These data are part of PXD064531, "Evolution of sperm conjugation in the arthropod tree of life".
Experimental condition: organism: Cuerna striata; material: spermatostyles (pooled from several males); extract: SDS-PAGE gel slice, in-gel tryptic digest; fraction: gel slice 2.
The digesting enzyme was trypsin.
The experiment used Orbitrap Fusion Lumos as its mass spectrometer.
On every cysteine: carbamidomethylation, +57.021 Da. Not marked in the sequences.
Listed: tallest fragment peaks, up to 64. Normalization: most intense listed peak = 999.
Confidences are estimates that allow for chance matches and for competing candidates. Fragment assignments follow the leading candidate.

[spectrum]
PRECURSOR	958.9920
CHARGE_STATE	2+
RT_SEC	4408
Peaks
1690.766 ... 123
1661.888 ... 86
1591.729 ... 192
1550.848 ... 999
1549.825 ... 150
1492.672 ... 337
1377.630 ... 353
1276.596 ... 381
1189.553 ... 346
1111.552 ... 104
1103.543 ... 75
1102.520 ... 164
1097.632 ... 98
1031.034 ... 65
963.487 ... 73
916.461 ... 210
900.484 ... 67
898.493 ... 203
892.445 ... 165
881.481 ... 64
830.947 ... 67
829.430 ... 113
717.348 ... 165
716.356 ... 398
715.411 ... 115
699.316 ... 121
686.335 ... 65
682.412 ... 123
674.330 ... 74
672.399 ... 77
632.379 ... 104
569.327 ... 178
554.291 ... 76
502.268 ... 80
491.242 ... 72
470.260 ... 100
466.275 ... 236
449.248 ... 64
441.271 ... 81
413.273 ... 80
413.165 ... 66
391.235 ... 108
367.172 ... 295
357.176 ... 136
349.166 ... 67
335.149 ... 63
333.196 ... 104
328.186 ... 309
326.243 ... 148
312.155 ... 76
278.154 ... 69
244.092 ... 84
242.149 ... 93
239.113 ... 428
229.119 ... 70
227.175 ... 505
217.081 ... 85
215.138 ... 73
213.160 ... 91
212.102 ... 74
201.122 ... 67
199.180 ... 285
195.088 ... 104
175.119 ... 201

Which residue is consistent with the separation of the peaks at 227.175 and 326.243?
The match is valine (V): gap 99.068, residue mass 99.068.

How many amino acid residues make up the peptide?
18 residues.

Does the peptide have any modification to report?
No, none.

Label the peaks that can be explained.
m/z 175.119: y1
m/z 199.180: a2
m/z 227.175: b2
m/z 326.243: b3
m/z 335.149: y2
m/z 491.242: y4
m/z 699.316: y6-17
m/z 716.356: y6
m/z 829.430: y7
m/z 916.461: y8
m/z 1102.520: y10
m/z 1189.553: y11
m/z 1276.596: y12
m/z 1377.630: y13
m/z 1492.672: y14
m/z 1591.729: y15

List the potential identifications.
IIVVDTSSGESLPQGVCR (0.99)